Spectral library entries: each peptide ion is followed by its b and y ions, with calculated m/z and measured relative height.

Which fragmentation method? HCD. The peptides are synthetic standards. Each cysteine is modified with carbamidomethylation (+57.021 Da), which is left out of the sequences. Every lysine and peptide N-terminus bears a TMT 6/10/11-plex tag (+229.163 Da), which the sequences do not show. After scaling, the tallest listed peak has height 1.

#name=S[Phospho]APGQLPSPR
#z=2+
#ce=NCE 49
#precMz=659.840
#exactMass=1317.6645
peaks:
175.119 <1.000> y1+,
272.172 <0.970> y2+,
359.204 <0.120> y3+,
397.169 <0.470> b1+,
426.240 <0.170> y8++,
456.257 <0.950> y4+,
468.206 <0.170> b2+,
569.341 <0.220> y5+,
622.280 <0.090> b4+,
750.339 <0.150> b5+,
754.421 <0.170> y7+,
851.473 <0.320> y8+,
922.510 <0.150> y9+

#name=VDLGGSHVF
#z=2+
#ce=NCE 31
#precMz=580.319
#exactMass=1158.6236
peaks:
166.086 <0.020> y1+,
265.155 <0.040> y2+,
329.239 <0.010> b1+,
402.214 <0.030> y3+,
444.266 <0.080> b2+,
448.245 <1.000> b7++,
497.780 <0.240> b8++,
557.350 <0.020> b3+,
614.371 <0.030> b4+,
671.393 <0.110> b5+,
716.373 <0.020> y7+,
758.425 <0.810> b6+,
895.484 <0.120> b7+

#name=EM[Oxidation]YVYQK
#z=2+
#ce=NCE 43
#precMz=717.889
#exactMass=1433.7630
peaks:
359.213 <1.000> b1+,
376.276 <0.690> y1+,
504.334 <0.460> y2+,
506.248 <0.120> b2+,
667.398 <0.570> y3+,
669.312 <0.080> b3+,
766.466 <0.170> y4+,
768.380 <0.050> b4+,
929.529 <0.100> y5+,
931.443 <0.010> b5+

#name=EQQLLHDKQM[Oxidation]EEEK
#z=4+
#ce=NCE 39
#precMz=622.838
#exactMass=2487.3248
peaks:
359.213 <0.160> b1+,
376.276 <0.260> y1+,
484.285 <0.140> b8+++,
487.271 <0.350> b2+,
489.782 <0.070> b6++,
505.318 <0.250> y2+,
526.972 <0.140> b9+++,
547.296 <0.180> b7++,
549.952 <0.080> y9+++,
575.983 <0.040> b10+++,
615.330 <1.000> b3+,
625.341 <0.010> y11+++,
634.361 <0.200> y3+,
698.381 <0.080> y7++,
725.925 <0.030> b8++,
728.414 <0.640> b4+,
755.895 <0.090> y8++,
763.404 <0.140> y4+,
789.954 <0.030> b9++,
824.424 <0.080> y9++,
841.498 <0.350> b5+,
1093.584 <0.020> b7+

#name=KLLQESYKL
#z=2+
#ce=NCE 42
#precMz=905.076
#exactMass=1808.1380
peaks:
471.331 <0.030> b4++,
489.360 <0.290> y2+,
535.852 <0.060> b5++,
579.368 <0.050> b6++,
587.428 <1.000> b1+,
652.423 <0.150> y3+,
700.512 <0.480> b2+,
739.455 <0.240> y4+,
813.596 <0.310> b3+,
839.529 <0.040> b8++,
868.498 <0.120> y5+,
941.655 <0.270> b4+,
996.556 <0.130> y6+,
1070.697 <0.250> b5+,
1109.640 <0.100> y7+,
1157.729 <0.170> b6+,
1222.724 <0.100> y8+,
1320.793 <0.050> b7+

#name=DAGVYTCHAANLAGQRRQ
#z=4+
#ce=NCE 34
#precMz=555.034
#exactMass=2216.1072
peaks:
147.076 <0.090> y1+,
303.178 <0.030> y2+,
345.197 <0.110> b1+,
407.890 <0.290> y11+++,
414.744 <0.020> y7++,
416.234 <0.040> b2+,
461.234 <0.100> y12+++,
471.765 <0.050> y8++,
473.256 <0.380> b3+,
494.916 <0.090> y13+++,
507.284 <0.400> y9++,
542.802 <1.000> y10++,
549.271 <0.080> y14+++,
567.266 <0.050> b8++,
572.324 <0.830> b4+,
611.332 <0.770> y11++,
624.980 <0.020> y17+++,
638.303 <0.030> b10++,
644.359 <0.020> y5+,
691.347 <0.510> y12++,
695.325 <0.110> b11++,
735.387 <0.250> b5+,
741.871 <0.360> y13++,
751.867 <0.030> b12++,
823.402 <0.100> y14++,
836.435 <0.110> b6+,
901.447 <0.020> y16++,
996.466 <0.080> b7+